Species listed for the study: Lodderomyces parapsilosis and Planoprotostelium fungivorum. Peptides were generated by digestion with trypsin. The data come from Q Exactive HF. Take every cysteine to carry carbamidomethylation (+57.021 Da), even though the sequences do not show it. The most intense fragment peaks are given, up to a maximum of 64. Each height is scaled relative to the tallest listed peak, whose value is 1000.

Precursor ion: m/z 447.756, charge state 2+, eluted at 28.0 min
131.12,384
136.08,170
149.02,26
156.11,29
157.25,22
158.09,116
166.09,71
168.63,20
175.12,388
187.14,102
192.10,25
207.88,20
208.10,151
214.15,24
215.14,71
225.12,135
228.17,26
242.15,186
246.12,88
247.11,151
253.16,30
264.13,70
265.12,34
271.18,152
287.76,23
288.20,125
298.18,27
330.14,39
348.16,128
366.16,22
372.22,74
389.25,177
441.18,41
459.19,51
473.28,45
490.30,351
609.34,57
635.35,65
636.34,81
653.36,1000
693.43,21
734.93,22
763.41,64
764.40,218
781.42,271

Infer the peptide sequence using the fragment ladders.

For the precursor at m/z 447.756 in charge state 2+, the neutral mass is 893.497 Da.

y ions in order from the C-terminus, measured from water plus a proton (19.018):
y1 175.12: +156.10 = R
y2 288.20: +113.08 = L/I
y3 389.25: +101.05 = T
y4 490.30: +101.05 = T
y5 653.36: +163.06 = Y
y6 781.42: +128.06 = Q
The gap from the last y ion to the whole peptide (MH+) is 113.08, which corresponds to L/I

The matched peptide is IQYTTLR, calculated mass 893.497 Da. These steps cannot tell L from I.

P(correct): 0.99
Fragment ions: 175.12 = y1, 288.20 = y2, 389.25 = y3, 490.30 = y4, 653.36 = y5, 781.42 = y6, 242.15 = b2, 158.09 = y1-NH3, 271.18 = y2-NH3, 372.22 = y3-NH3, 473.28 = y4-NH3, 635.35 = y5-H2O, 636.34 = y5-NH3, 763.41 = y6-H2O, 764.40 = y6-NH3, 225.12 = b2-NH3, 214.15 = a2, 187.14 = internal TL-CO, 215.14 = internal TL, 247.11 = internal YT-H2O, 265.12 = internal YT, 348.16 = internal YTT-H2O, 366.16 = internal YTT, 136.08 = immonium Y